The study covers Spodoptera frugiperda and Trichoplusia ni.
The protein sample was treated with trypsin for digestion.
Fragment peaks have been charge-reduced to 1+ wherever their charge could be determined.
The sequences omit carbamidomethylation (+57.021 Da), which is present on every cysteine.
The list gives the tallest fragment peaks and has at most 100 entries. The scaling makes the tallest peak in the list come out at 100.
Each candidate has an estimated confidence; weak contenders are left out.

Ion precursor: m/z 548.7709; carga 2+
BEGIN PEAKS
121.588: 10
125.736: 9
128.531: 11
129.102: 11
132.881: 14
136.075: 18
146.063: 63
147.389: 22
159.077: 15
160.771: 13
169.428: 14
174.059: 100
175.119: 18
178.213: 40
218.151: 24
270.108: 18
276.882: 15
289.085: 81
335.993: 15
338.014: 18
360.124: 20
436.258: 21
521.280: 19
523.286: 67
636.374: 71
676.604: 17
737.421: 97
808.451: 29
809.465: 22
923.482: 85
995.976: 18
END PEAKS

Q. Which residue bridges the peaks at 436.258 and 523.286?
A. A difference of 87.028 is observed; it matches serine (S), residue mass 87.032.

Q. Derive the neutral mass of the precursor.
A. Take the m/z, subtract 1.00728, multiply what remains by 2, and you get 1095.527 Da.

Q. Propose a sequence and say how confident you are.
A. (ac)-MDATLSAFAK
Match probability: 0.99

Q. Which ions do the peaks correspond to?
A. 218.15: y(2) +AK, 436.26: y(4) +AF, 523.29: y(5) +S, 636.37: y(6) +L, 737.42: y(7) +T, 808.45: y(8) +A, 923.48: y(9) +D, 174.06: b(1) +(ac)-M, 289.09: b(2) +D, 360.12: b(3) +A, 129.10: y(1)-H2O, 146.06: a(1), 159.08: int(SA)

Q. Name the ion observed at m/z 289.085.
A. You are looking at b(2) at m/z 289.085, which corresponds to the first 2 residues (MD), charge 1+.